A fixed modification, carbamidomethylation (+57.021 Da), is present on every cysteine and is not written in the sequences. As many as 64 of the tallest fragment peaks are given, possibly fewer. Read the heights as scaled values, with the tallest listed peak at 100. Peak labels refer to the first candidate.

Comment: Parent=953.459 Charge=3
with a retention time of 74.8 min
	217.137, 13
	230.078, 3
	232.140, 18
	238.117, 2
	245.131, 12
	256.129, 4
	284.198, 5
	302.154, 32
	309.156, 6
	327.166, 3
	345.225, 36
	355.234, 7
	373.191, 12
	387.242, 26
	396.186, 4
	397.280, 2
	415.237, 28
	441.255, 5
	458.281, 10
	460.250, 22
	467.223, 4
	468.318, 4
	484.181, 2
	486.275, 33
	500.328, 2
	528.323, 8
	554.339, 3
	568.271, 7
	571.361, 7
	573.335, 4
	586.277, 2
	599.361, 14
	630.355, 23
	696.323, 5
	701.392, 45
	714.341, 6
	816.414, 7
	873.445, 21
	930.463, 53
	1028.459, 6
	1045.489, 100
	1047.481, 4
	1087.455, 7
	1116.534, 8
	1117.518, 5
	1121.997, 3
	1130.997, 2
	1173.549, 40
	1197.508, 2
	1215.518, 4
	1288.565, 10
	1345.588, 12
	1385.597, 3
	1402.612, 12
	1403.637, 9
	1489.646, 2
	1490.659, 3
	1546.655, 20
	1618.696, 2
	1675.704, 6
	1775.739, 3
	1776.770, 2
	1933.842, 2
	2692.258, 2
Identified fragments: 232.14 (y2+ +GR), 345.23 (y3+ +L), 460.25 (y4+ +D), 573.34 (y5+ +L), 630.36 (y6+ +G), 701.39 (y7+ +A), 816.41 (y8+ +D), 873.45 (y9+ +G), 930.46 (y10+ +G), 1045.49 (y11+ +N[Deamidated]), 1116.53 (y12+ +A), 1173.55 (y13+ +G), 1288.57 (y14+ +D), 1345.59 (y15+ +G), 1402.61 (y16+ +G), 1489.65 (y17+ +S), 1546.66 (y18+ +G), 1933.84 (y23+), 245.13 (b2+ +IM), 302.15 (b3+ +G), 415.24 (b4+ +I), 528.32 (b5+ +I), 599.36 (b6+ +A), 1028.46 (y11-NH3+), 1385.60 (y16-NH3+), 1122.00 (y27-NH3++), 217.14 (a2+), 387.24 (a4+), 500.33 (a5+), 571.36 (a6+), 230.08 (internal GGD), 238.12 (internal PAS-H2O), 256.13 (internal PAS), 284.20 (internal GII), 327.17 (internal APAS), 355.23 (internal GIIA), 1490.66 (y17+ isotope)
Putative peptide: IMGIIAPASASATGAGSGGDGAN[Deamidated]GGDAGLDLGR, confident, 99%
Modifications: deamidation on N23
Calculated mass: 2857.3512 Da
Intensity explained: 80%
Backbone bonds with an ion: 23 of 32
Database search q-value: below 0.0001
Taxon: Sordaria macrospora
Neutral mass: 2857.355 Da
Order not fixed by the main ion series: I1-M2, P7-A10, S11-A15, G32-R33

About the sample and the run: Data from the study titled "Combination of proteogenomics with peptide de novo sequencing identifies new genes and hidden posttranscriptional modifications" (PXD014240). Sample organism: Sordaria macrospora. The sample: strain: R19027 (wild type); genotype: wild type; genome: PRJNA391581; material: mycelium; time: 7 days; medium: BMM liquid medium; method: trypsin digestion, pH 8. Peptides were produced with trypsin as the protease.